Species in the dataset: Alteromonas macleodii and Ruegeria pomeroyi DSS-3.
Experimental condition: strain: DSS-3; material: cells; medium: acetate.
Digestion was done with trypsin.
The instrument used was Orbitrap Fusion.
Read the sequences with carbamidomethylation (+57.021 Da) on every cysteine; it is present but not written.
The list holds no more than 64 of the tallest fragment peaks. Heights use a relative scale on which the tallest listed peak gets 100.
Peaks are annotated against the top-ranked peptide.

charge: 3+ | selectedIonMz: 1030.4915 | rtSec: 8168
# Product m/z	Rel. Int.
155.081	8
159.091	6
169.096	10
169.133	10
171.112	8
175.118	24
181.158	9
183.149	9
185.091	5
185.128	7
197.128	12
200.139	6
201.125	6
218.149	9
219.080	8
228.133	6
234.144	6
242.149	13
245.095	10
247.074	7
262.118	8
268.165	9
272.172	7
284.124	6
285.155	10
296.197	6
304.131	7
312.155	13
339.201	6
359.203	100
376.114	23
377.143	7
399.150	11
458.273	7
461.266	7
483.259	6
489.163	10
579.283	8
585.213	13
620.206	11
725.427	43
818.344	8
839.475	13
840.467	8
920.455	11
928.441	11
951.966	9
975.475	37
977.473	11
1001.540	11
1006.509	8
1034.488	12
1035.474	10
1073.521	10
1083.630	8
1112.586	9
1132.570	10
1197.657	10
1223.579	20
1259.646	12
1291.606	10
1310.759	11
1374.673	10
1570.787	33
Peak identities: 175.118 = y1+ | 268.165 = internal PLG | 296.197 = b3+ | 312.155 = internal PVD | 359.203 = y3+ | 376.114 = internal MED | 458.273 = y4+ | 489.163 = internal EDM(ox)P | 620.206 = internal PMEDM(ox) | 725.427 = y7+ | 818.344 = b7+ | 839.475 = y8+ | 1112.586 = y10+ | 1259.646 = y11+ | 1374.673 = y12+ | 1570.787 = y14+
Top candidate: VVPMEDM(ox)PFLADGTPVDFCLNPLGVPSR (confidence 55%); alternatively VVPM(ox)EDMPFLADGTPVDFCLNPLGVPSR (confidence 35%)
These differ only in where the modification sits.
Taxon: Ruegeria pomeroyi